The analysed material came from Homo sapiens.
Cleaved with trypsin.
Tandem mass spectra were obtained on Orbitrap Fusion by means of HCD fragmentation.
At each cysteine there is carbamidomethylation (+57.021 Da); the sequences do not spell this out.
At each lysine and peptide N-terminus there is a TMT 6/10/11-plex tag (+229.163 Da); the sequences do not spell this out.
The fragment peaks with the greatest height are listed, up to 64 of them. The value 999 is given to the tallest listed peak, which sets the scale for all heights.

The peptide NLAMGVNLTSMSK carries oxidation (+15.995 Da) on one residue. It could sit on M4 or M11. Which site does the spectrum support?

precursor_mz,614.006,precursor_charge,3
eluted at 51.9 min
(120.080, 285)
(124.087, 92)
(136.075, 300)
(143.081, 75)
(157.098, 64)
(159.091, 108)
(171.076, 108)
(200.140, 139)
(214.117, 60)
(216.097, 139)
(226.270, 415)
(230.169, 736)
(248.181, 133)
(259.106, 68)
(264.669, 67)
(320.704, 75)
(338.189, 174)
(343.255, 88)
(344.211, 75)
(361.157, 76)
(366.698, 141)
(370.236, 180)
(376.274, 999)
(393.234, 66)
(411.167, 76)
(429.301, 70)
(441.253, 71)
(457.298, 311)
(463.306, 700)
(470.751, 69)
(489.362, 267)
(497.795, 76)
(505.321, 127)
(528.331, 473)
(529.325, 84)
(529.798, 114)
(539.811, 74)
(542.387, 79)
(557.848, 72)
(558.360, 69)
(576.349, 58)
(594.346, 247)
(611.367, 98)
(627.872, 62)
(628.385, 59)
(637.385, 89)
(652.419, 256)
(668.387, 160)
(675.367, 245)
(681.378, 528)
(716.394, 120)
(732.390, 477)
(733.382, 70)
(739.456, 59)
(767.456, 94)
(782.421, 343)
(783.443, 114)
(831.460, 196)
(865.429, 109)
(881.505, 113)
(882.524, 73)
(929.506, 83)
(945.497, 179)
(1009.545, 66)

When tested against y4 at 681.378, b5 at 732.390 and y5 at 782.421, the placement at M4 holds and the placement at M11 does not. The site is M4, that is, NLAM[+15.9949]GVNLTSMSK.

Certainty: 0.99
Fragment matches: 376.274 = y1 +K, 463.306 = y2 +S, 594.346 = y3 +M, 681.378 = y4 +S, 782.421 = y5 +T, 1009.545 = y7 +NL, 344.211 = b1 +N, 457.298 = b2 +L, 528.331 = b3 +A, 675.367 = b4 +M[+15.9949], 732.390 = b5 +G, 831.460 = b6 +V, 945.497 = b7 +N, 611.367 = b4-CH4SO, 668.387 = b5-CH4SO, 767.456 = b6-CH4SO, 881.505 = b7-CH4SO, 429.301 = a2, 157.098 = internal GV, 214.117 = internal VN, 230.169 = tag ion